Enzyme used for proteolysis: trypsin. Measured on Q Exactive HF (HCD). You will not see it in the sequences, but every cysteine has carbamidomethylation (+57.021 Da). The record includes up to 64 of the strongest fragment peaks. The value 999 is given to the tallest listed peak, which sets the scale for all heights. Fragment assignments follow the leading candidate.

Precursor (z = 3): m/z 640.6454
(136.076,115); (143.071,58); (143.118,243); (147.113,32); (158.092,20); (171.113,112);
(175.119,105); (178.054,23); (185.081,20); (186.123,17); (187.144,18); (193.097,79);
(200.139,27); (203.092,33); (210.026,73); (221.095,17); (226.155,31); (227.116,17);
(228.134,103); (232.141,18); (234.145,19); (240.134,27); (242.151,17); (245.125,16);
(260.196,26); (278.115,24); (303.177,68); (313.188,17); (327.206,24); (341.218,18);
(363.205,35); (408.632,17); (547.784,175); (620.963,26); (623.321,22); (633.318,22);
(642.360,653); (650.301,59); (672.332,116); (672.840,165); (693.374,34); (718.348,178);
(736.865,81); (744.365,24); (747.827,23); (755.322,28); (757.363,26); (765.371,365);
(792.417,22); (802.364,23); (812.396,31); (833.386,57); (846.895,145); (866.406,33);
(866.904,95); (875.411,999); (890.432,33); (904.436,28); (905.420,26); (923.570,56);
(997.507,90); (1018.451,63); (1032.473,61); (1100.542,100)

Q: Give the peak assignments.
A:
175.119: y1 +R
232.141: y2 +G
303.177: y3 +A
718.348: y7
833.386: y8 +D
1100.542: y11 +PVA
672.332: y13^2 +SR
736.865: y14^2 +E
765.371: y15^2 +G
846.895: y16^2 +Y
875.411: y17^2 +G
171.113: b2 +AV
228.134: b3 +G
158.092: y1-NH3
866.406: y17-H2O^2
866.904: y17-NH3^2
650.301: b13-NH3^2
143.118: a2
200.139: a3
278.115: internal-GYG
136.076: Y immonium

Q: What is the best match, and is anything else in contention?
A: AVGYGESRPVADNATEAGR (99%)

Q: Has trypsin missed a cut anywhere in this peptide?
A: None present.

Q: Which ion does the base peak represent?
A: At m/z 875.411 the ion is y17^2, which denotes the last 17 residues (GYGESRPVADNATEAGR), charge 2+.

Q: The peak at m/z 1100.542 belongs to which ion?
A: The ion y11 gives the peak at m/z 1100.542; it corresponds to the last 11 residues (PVADNATEAGR), charge 1+.

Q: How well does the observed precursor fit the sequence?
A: Theoretical m/z = 640.6450, thus error = +0.5 ppm.